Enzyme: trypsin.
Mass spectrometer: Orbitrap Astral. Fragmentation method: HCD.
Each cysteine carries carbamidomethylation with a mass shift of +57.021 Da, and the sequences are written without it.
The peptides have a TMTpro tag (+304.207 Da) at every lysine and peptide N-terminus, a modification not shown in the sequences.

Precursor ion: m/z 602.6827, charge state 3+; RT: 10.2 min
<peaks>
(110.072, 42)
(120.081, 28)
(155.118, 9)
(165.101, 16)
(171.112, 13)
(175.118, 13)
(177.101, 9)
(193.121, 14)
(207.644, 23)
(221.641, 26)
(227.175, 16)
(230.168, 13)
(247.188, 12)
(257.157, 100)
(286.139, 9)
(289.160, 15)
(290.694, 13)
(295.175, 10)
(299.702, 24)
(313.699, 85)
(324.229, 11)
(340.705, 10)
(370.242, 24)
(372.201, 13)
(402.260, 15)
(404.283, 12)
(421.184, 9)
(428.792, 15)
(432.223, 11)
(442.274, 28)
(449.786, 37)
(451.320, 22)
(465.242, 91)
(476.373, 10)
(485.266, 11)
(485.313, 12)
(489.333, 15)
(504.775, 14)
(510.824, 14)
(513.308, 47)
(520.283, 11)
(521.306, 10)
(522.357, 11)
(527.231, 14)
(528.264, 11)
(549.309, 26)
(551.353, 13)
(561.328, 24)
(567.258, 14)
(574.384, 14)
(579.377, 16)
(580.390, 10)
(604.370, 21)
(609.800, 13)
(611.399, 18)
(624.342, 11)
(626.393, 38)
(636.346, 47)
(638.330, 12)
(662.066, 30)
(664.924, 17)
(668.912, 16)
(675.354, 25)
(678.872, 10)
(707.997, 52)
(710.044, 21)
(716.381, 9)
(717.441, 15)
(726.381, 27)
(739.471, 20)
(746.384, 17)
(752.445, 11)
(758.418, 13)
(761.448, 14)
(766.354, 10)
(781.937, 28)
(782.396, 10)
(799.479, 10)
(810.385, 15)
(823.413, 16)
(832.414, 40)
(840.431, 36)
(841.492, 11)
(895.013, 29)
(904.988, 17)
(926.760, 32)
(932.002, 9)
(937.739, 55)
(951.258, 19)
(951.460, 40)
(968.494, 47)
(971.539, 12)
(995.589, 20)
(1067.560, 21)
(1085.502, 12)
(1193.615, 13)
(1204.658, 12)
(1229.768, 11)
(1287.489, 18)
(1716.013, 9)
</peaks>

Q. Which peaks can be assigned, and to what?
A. 175.12 is y1 +R, 289.16 is y2 +N, 549.31 is y4 +FL, 636.35 is y5 +S, 840.43 is y7 +GF, 968.49 is y8 +Q, 1067.56 is y9 +V, 442.27 is b1 +H, 221.64 is b1++, 513.31 is b2 +A, 257.16 is b2++, 626.39 is b3 +L, 313.70 is b3++, 739.47 is b4 +I, 370.24 is b4++, 823.41 is y7-NH3, 951.46 is y8-NH3, 485.31 is a2, 432.22 is int(VQGF), 110.07 is immonium H, 120.08 is immonium F

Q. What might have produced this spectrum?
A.
1) HALIVQGFSFLNR | near certain

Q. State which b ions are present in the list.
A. b1, b2, b3 and b4.

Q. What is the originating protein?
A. General transcription factor 3C polypeptide 3 (GTF3C3, Q9Y5Q9), residues 790 to 802.